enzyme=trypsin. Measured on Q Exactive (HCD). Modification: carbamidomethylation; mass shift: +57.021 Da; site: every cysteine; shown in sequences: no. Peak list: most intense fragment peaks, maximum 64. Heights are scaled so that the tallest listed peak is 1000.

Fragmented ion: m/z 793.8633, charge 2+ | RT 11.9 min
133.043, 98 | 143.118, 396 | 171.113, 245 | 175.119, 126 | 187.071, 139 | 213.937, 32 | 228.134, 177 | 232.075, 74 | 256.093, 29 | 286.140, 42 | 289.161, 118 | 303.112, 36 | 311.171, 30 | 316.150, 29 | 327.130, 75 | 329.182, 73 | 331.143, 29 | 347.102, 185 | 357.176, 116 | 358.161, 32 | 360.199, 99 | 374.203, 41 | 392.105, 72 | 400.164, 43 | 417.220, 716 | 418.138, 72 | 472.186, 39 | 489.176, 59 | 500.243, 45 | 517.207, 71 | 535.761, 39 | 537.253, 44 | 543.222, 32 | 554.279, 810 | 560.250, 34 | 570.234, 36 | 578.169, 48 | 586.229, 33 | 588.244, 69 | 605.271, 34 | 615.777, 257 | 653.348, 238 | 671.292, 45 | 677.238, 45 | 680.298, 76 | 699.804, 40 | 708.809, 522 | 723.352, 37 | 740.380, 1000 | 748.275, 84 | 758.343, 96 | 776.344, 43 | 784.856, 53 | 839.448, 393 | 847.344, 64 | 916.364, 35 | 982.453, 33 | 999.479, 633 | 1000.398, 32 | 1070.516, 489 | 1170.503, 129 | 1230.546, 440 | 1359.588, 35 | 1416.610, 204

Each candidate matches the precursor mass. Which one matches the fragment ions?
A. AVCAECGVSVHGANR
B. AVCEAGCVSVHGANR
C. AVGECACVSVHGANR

Pick C, AVGECACVSVHGANR. The b and y ion matches total 16 for A, 19 for B and 27 for C.

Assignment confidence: very high
Matched peaks:
- 175.119: y1 +R
- 289.161: y2 +N
- 360.199: y3 +A
- 417.220: y4 +G
- 554.279: y5 +H
- 653.348: y6 +V
- 740.380: y7 +S
- 839.448: y8 +V
- 999.479: y9 +C
- 500.243: y9^2
- 1070.516: y10 +A
- 535.761: y10^2
- 1230.546: y11 +C
- 615.777: y11^2
- 1359.588: y12 +E
- 680.298: y12^2
- 1416.610: y13 +G
- 708.809: y13^2
- 758.343: y14^2 +V
- 171.113: b2 +AV
- 228.134: b3 +G
- 357.176: b4 +E
- 517.207: b5 +C
- 588.244: b6 +A
- 748.275: b7 +C
- 847.344: b8 +V
- 1170.503: b11 +SVH
- 537.253: y5-17
- 723.352: y7-17
- 982.453: y9-17
- 671.292: y12-18^2
- 699.804: y13-18^2
- 570.234: b6-18
- 916.364: b9-18
- 143.118: a2
- 329.182: a4
- 560.250: a6
- 784.856: parent-18^2
- 187.071: int GE
- 232.075: int CA
- 286.140: int VGE
- 331.143: int ACV
- 347.102: int GEC
- 392.105: int CAC
- 418.138: int GECA
- 133.043: immonium C(cam)